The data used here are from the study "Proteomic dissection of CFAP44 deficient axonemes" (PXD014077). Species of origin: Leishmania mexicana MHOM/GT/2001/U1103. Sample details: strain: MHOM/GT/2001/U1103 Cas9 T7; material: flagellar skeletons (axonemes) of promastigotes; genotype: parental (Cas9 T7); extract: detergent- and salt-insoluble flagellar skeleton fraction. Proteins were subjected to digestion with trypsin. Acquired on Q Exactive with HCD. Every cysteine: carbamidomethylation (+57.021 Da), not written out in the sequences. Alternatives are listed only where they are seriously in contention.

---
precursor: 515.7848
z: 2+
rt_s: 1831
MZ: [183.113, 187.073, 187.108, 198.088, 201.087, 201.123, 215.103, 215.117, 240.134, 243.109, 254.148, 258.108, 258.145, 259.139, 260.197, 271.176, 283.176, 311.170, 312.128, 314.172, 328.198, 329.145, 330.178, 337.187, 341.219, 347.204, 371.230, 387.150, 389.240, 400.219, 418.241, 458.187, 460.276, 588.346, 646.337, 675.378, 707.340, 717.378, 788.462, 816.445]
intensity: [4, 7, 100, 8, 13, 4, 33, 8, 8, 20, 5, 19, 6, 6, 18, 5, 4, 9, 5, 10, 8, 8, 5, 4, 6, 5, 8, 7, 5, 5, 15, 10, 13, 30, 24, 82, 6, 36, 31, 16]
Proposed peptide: GGGALSAVAATR
Match confidence: 90%
Could also be: none
Theoretical neutral mass: 1029.5567 Da
Bonds covered: 5 of 11
Protein's organism: Leishmania mexicana
Precursor neutral mass: 1029.555 Da
Stretches of unproven order: G1-A4, A7-V8, A10-R12
Fragment matches: 240.134 = int(SAV-H2O), 243.109 = b4+, 258.145 = int(SAV), 259.139 = y2-NH3+, 330.178 = y3-NH3+, 347.204 = y3+, 371.230 = int(LSAV), 418.241 = y4+, 588.346 = y6+, 675.378 = y7+, 788.462 = y8+
Another precursor seems to contribute: DVVAGEAELK, 2+, precursor 515.77. Ions: 215.103 = b2+, 260.197 = y2+, 314.172 = b3+, 389.240 = y3+, 460.276 = y4+, 646.337 = y6+, 717.378 = y7+, 816.445 = y8+